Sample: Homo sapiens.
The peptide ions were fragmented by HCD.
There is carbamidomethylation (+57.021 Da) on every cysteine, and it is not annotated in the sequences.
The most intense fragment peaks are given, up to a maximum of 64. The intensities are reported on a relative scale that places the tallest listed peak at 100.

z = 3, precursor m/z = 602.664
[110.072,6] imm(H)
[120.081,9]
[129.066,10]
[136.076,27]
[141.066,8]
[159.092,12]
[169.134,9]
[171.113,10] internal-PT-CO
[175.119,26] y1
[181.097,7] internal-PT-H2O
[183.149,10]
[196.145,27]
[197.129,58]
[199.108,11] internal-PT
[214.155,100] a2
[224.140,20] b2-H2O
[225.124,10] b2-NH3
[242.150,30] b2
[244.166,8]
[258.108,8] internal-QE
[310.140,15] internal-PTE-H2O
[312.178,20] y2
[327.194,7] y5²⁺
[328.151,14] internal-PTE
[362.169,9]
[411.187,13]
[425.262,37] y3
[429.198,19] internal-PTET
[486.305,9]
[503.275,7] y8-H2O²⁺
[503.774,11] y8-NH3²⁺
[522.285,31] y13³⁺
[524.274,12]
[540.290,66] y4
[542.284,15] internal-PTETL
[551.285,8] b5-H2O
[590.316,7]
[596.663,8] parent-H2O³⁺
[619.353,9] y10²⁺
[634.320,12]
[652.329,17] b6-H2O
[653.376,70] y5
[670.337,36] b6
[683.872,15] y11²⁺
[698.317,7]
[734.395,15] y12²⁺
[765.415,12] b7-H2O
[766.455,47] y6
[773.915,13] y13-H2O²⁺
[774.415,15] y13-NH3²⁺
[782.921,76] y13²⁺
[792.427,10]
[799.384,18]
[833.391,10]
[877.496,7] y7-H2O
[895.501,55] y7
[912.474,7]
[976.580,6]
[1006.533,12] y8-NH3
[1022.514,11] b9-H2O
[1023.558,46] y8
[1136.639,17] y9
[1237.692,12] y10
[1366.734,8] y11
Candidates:
#1 QLPTETLQELLDLHR (high, 99%)
Modified residues: none
Elemental formula: C79H132N22O26
Calculated monoisotopic mass: 1804.9683 Da
Intensity explained: 77%
Bonds covered: 13 of 14
Stretches of unproven order: Q1-L2